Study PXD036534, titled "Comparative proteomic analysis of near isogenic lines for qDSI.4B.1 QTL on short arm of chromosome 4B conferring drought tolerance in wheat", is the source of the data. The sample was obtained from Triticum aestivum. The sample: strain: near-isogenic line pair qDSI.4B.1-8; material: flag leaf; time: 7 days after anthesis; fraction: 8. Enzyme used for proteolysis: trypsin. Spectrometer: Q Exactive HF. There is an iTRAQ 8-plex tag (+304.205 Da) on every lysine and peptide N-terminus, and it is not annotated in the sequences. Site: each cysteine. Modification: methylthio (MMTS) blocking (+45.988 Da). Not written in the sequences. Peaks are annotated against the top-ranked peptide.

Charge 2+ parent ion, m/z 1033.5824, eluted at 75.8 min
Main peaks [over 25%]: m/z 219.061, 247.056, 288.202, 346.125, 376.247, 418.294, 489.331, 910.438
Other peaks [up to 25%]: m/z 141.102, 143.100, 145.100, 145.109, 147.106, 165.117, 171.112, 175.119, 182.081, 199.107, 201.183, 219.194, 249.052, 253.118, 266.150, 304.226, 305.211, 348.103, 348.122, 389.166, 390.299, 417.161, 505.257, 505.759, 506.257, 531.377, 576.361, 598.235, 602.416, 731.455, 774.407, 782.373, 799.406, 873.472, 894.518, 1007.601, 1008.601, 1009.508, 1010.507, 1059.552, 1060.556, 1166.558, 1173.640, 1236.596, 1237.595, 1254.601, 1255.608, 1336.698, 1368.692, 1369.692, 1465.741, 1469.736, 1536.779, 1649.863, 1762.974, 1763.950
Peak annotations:
175.119  y1 +R
288.202  y2 +L
774.407  y8
873.472  y9 +V
1059.552  y10 +W
418.294  b1 +I
531.377  b2 +I
602.416  b3 +A
731.455  b4 +E
894.518  b5 +Y
1007.601  b6 +I
390.299  a1
305.211  whole tag
Putative IDs:
* IIAEYIWVGGSGIDLR (very strong)
Error: -0.6 ppm
Matched intensity: 30%
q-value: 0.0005